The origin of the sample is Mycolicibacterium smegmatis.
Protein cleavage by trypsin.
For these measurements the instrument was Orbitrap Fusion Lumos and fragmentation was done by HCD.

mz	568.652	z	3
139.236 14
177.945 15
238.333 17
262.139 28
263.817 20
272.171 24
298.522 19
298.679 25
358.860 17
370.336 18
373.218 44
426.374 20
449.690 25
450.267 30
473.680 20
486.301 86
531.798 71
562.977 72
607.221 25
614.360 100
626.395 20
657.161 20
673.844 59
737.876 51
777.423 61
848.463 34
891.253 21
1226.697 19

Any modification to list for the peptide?
No modifications to list.

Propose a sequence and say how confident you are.
IDRIKETAYQLTPR 99%

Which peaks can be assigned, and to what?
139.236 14 ?
177.945 15 ?
238.333 17 ?
262.139 28 ?
263.817 20 ?
272.171 24 y2
298.522 19 ?
298.679 25 y5-H2O^2+
358.860 17 ?
370.336 18 ?
373.218 44 y3
426.374 20 ?
449.690 25 ?
450.267 30 ?
473.680 20 ?
486.301 86 y4
531.798 71 ?
562.977 72 precursor-NH3^3+
607.221 25 ?
614.360 100 y5
626.395 20 b5
657.161 20 ?
673.844 59 ?
737.876 51 ?
777.423 61 y6
848.463 34 y7
891.253 21 ?
1226.697 19 ?

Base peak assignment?
m/z 614.360 is assigned as y5, that is, the last 5 residues (QLTPR), charge 1+.

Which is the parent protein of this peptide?
RemO protein (MSMEG_4962, A0R226), residues 191 to 204.